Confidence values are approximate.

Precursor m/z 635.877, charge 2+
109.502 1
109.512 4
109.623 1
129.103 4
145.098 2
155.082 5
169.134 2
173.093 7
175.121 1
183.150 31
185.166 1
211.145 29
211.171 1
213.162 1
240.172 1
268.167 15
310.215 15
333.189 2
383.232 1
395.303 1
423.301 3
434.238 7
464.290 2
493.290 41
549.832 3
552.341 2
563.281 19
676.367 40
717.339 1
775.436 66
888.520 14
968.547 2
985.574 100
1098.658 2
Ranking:
1) ATIPIVIETTGR [99%]
Formula: C56H99N15O18
Monoisotopic mass: 1269.7293 Da
Share of listed intensity explained: 96%
Protein: ATP-dependent Clp protease proteolytic subunit (clpP, A0A4P6HPQ5)
Precursor neutral mass: 1269.739 Da
Marked peaks:
109.502 1 unknown
109.512 4 unknown
109.623 1 unknown
129.103 4 unknown
145.098 2 a2
155.082 5 b2-18
169.134 2 unknown
173.093 7 b2
175.121 1 y1
183.150 31 int IP-28
185.166 1 int IV-28
211.145 29 int IP
211.171 1 unknown
213.162 1 int IV
240.172 1 unknown
268.167 15 b3-18
310.215 15 int PIV
333.189 2 y3
383.232 1 b4
395.303 1 unknown
423.301 3 int IPIV
434.238 7 y4
464.290 2 unknown
493.290 41 y9^2
549.832 3 y10^2
552.341 2 int PIVIE
563.281 19 y5
676.367 40 y6
717.339 1 unknown
775.436 66 y7
888.520 14 y8
968.547 2 y9-17
985.574 100 y9
1098.658 2 y10

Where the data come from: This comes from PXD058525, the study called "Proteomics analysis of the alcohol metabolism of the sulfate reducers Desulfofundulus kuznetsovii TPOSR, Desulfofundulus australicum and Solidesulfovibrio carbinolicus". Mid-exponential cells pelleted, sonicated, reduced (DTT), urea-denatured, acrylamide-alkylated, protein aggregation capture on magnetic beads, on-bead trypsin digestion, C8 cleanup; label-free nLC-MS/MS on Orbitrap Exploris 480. The sample: material: cells; genotype: wild type; treatment: electron donor: ethanol; dose: 20 mM; medium: sulfate basal medium with cobalt and vitamin B12; time: mid-exponential phase. Protease used: trypsin. Which instrument and fragmentation? Orbitrap Exploris 480 and HCD.